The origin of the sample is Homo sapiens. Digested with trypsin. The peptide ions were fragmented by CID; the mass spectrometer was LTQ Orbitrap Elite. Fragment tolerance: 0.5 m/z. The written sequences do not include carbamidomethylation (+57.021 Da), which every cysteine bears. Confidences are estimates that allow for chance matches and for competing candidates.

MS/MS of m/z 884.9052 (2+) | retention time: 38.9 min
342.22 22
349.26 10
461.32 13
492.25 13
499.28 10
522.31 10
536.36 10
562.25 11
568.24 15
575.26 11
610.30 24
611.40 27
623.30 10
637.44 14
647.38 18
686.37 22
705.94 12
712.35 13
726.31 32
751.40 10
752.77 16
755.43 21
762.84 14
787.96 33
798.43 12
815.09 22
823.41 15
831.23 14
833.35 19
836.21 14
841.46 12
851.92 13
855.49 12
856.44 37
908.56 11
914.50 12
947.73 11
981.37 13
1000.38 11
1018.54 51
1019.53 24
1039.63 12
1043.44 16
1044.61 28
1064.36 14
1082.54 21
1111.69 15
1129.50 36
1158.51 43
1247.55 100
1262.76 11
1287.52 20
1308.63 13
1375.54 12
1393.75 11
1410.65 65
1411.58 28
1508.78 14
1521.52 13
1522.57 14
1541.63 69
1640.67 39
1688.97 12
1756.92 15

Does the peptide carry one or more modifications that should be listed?
No, there is none to report.

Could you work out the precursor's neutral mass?
1767.796 Da, which is the difference m/z − 1.00728 multiplied by 2.

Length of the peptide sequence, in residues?
Residues: 14.

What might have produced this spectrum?
KVMYTQYEDESFTK
Conf.: confident, 99%

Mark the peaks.
342.22 b3-NH3; 522.31 b4; 611.40 y5; 623.30 b5; 705.94 y11++; 726.31 y6; 751.40 b6; 855.49 y7; 914.50 b7; 1000.38 y8-H2O; 1018.54 y8; 1019.53 y8 M+1; 1043.44 b8; 1129.50 y9-NH3; 1158.51 b9; 1247.55 y10; 1287.52 b10; 1410.65 y11; 1411.58 y11 M+1; 1521.52 b12; 1522.57 b12 M+1; 1541.63 y12; 1640.67 y13